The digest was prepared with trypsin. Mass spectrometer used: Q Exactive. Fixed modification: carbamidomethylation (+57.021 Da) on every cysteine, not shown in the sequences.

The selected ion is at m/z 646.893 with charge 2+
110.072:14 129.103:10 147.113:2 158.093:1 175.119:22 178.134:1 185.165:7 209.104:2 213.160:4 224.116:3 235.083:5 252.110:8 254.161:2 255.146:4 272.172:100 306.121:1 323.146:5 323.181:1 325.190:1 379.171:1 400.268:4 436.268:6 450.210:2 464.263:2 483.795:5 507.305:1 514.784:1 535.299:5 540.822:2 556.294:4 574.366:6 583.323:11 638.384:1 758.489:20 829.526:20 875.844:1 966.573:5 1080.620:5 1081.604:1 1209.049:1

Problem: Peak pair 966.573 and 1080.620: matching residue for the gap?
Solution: The separation is 114.047, consistent with asparagine (N) at residue mass 114.043.

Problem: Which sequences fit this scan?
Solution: IVNHAIAGTIKR
Certainty: 99%

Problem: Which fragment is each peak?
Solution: 110.072: immonium H | 158.093: y1-17 | 175.119: y1 | 185.165: a2 | 213.160: b2 | 323.146: internal NHA | 436.268: a4 | 464.263: b4 | 483.795: y9^2 | 507.305: a5 | 535.299: b5 | 540.822: y10^2 | 574.366: y5 | 638.384: precursor-17^2 | 758.489: y7 | 829.526: y8 | 966.573: y9 | 1080.620: y10

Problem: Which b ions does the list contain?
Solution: b2, b4 and b5.

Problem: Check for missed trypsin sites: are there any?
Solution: Uncut after K11; total 1.

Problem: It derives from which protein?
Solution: Anthranilate synthase component I (trp-2, F5HB18), residues 340 to 351.